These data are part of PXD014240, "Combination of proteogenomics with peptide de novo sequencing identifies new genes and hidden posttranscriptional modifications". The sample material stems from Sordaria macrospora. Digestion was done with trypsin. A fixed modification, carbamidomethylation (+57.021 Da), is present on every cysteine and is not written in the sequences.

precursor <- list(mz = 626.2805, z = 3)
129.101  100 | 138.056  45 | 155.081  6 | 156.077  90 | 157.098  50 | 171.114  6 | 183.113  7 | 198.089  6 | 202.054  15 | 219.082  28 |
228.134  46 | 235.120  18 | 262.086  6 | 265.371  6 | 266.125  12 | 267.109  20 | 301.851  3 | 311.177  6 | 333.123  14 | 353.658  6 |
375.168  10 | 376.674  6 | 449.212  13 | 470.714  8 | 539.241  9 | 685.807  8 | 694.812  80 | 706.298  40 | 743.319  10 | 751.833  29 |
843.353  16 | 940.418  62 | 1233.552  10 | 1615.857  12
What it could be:
- GVAM[Oxidation]NPVDHPHGGGNHQH: firm, 99%
Chemical formula: C77H113N29O25S
Mass error: +0.7 ppm
Cleavages seen: 9 of 17
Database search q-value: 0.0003
From protein: 60S ribosomal protein L2 (SMACR_08848, A0A8S8ZX45)
Peptide ends: one end was not made by the enzyme
Order taken from the database: G1-V2, P6-D8, G12-Q17
Labelled peaks: 129.101 -> a2; 156.077 -> y1; 157.098 -> b2; 171.114 -> internal-VA; 219.082 -> internal-AM[Oxidation]; 228.134 -> b3; 235.120 -> internal-HP; 262.086 -> internal-M[Oxidation]N; 266.125 -> y2-H2O; 267.109 -> y2-NH3; 333.123 -> internal-AM[Oxidation]N; 353.658 -> y7(2+); 375.168 -> b4; 449.212 -> internal-PVDH; 470.714 -> y9(2+); 539.241 -> y10(2+); 685.807 -> y13-H2O(2+); 694.812 -> y13(2+); 706.298 -> y7; 743.319 -> y14-NH3(2+); 751.833 -> y14(2+); 843.353 -> y8; 940.418 -> y9